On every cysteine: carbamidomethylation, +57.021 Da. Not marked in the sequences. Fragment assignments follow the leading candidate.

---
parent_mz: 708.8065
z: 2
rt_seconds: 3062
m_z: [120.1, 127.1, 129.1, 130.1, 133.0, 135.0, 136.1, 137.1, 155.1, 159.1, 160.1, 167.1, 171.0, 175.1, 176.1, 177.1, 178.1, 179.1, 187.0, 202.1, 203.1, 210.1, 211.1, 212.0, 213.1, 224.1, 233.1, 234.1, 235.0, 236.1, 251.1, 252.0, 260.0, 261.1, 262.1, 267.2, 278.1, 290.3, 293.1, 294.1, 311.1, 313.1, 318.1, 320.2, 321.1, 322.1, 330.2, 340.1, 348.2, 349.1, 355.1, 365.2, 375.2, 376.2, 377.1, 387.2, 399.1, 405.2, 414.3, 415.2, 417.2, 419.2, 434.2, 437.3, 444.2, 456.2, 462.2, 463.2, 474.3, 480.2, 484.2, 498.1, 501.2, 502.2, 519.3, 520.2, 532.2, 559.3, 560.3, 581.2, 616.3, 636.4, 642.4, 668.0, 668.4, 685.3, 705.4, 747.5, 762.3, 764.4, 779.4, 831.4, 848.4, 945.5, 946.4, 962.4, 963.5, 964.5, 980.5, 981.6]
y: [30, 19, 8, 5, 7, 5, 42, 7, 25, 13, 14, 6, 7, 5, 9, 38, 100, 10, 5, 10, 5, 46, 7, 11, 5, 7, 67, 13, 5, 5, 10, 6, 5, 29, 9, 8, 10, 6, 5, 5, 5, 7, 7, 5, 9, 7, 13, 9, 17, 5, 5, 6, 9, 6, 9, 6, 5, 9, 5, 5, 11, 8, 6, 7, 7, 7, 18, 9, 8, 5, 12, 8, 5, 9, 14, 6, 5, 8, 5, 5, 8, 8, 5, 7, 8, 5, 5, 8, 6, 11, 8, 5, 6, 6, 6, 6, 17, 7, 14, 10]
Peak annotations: y_2 (177.1); y_3 (340.1); y_4 (437.3); b_2 (155.1); b_3 (318.1); b_4 (405.2); b_5 (519.3); b_6 (616.3); b_7 (779.4); b_9 (980.5); y_2-H2O (159.1); y_4-H2O (419.2); b_4-H2O (387.2); b_5-H2O (501.2); b_5-NH3 (502.2); b_7-NH3 (762.3); b_8-H2O (848.4); b_9-H2O (962.4); b_9-NH3 (963.5); a_2 (127.1); a_3 (290.3); a_4 (377.1); Y immonium (136.1); b_5 iso1 (520.2); b_9-NH3 iso1 (964.5); b_9 iso1 (981.6)
Peptide call: GPYSNPYSNPYSA
Probability correct: 99%
Molecular formula: C64H85N15O22
Monoisotopic mass: 1415.5994 Da
Mass error: -0.6 ppm
Share of listed intensity explained: 28%
Backbone bonds with an ion: 9 of 12
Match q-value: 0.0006
Precursor neutral mass: 1415.598 Da
Specificity: one end was not made by the enzyme
Order not fixed by the main ion series: G1-P2, S8-N9, S12-A13

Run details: Proteins were digested with trypsin. Precursor fragmentation: HCD. Low-resolution MS/MS; allow 0.5 m/z on fragment masses.